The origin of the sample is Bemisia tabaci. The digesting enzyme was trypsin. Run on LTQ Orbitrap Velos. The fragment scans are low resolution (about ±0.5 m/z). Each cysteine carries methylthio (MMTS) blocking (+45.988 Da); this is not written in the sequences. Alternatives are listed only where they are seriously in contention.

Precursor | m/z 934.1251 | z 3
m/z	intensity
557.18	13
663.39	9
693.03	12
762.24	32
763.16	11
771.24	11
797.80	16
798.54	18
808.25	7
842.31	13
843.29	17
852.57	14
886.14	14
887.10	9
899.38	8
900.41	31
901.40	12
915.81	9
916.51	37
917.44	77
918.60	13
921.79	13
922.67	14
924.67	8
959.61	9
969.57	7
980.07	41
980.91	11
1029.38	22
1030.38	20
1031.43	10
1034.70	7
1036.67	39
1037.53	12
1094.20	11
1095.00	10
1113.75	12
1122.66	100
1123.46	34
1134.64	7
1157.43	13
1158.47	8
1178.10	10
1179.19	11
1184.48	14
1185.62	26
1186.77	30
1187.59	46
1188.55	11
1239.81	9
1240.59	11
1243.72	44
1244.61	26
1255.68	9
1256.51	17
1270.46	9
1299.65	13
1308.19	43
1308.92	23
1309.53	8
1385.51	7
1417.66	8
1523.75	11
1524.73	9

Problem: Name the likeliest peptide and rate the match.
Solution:
  GKELEGDITSGTIDNLKEGTQYEFR	99%

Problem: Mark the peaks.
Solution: 1122.66: y20 2+, 1243.72: y22 2+, 1308.19: y23 2+, 980.07: y17 2+, 1036.67: y18 2+, 900.41: y7, 1029.38: y8, 843.29: y6, 886.14: y15 2+, 1157.43: y9, 842.31: b8, 557.18: b5, 693.03: y11 2+, 901.40: y7 13C, 1094.20: y19 2+ or b21 2+, 1270.46: y10, 1158.47: y9 13C

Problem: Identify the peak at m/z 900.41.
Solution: That peak, m/z 900.41, is y7: the last 7 residues (GTQYEFR), charge 1+.

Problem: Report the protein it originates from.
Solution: non-specific serine/threonine protein kinase (BEMITA_LOCUS13833, A0A9P0AP93), residues 1962 to 1986.

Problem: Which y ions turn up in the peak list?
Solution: y6, y7, y8, y9, y10, y11, y15, y17, y18, y20, y22 and y23.

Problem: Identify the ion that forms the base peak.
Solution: The peak at m/z 1122.66 is y20 2+: the last 20 residues (GDITSGTIDNLKEGTQYEFR), charge 2+.